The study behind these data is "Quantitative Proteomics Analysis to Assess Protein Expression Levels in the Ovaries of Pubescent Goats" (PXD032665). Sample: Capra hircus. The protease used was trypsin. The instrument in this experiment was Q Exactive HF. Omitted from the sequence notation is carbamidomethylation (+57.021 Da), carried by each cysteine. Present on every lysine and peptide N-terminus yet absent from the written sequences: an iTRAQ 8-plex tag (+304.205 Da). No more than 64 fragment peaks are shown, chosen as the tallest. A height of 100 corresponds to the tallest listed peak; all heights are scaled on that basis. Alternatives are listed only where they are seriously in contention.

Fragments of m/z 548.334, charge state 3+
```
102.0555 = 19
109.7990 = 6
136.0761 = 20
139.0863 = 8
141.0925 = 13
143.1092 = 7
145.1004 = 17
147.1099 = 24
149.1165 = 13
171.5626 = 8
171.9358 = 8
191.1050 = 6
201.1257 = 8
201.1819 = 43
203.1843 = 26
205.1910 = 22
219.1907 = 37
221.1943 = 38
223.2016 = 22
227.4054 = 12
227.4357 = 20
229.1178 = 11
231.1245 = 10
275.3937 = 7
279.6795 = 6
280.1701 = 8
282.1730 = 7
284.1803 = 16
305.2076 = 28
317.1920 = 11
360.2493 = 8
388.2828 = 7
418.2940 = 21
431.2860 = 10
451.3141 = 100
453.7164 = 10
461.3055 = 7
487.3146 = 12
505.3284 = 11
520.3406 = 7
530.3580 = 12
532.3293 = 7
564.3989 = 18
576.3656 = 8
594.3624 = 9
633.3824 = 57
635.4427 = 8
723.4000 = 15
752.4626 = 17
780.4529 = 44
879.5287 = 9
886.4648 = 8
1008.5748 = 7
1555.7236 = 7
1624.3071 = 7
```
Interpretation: LSAGFVEALK - 99%
Modified residues: only the fixed ones | Formula: C62[13C]14H127N17[15N]2O20 | Matched intensity: 36% | Bond coverage: 9 of 9 | Source protein: Probable D-lactate dehydrogenase, mitochondrial (LDHD, A0A452EBD7) | Protein's organism: Capra hircus | Measured neutral mass: 1641.980 Da | Order taken from the database: none
Fragment ions:
m/z 451.3141: y1+
m/z 633.3824: b4+
m/z 780.4529: b5+
m/z 418.2940: b1+
m/z 102.0555: immonium E
m/z 564.3989: y2+
m/z 752.4626: a5+
m/z 487.3146: b2-H2O+
m/z 505.3284: b2+
m/z 879.5287: b6+
m/z 576.3656: b3+
m/z 635.4427: y3+
m/z 1008.5748: b7+